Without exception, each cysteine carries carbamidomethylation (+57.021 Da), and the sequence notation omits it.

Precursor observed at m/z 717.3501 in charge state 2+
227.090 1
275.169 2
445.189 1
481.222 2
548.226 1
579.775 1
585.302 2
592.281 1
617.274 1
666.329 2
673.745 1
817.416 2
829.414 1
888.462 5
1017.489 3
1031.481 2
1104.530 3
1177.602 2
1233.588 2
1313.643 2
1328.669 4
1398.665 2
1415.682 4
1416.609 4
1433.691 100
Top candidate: K[+72.0211]ESEAVEWQQK (0.40)
Identified fragments:
275.169 y2
817.416 y6
888.462 y7
1017.489 y8
1104.530 y9
1233.588 y10
617.274 b5
1031.481 b8
1433.691 parent

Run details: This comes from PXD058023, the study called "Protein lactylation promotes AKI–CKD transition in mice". The sample was taken from Mus musculus. Digestion enzyme: trypsin. Acquisition was done on timsTOF Pro. Fragments with a clear isotope pattern were recalculated as singly charged ions.